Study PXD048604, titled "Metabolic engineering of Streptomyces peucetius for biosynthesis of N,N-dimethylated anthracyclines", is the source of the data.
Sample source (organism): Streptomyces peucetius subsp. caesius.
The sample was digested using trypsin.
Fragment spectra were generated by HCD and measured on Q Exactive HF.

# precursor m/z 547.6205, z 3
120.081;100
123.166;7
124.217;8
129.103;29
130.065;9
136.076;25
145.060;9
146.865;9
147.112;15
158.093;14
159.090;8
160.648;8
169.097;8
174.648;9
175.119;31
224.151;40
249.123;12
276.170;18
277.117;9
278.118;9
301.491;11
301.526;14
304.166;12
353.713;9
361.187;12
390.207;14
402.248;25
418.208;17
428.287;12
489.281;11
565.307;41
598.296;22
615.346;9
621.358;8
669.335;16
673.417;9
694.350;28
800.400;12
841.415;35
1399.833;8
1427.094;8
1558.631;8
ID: (cam)-VFGGPTALFEYGGLR
P(correct): 0.70
Measured neutral mass: 1639.840 Da
Assigned peaks: 120.08: immonium F; 565.31: y5; 841.42: y7; 175.12: y1; 129.10: a1; 694.35: y6; 402.25: y4; 136.08: immonium Y; 598.30: b6-18; 276.17: a2; 418.21: b4; 669.34: y13(2+); 158.09: y1-17; 304.17: b2; 361.19: b3; 249.12: internal FE-28; 277.12: internal FE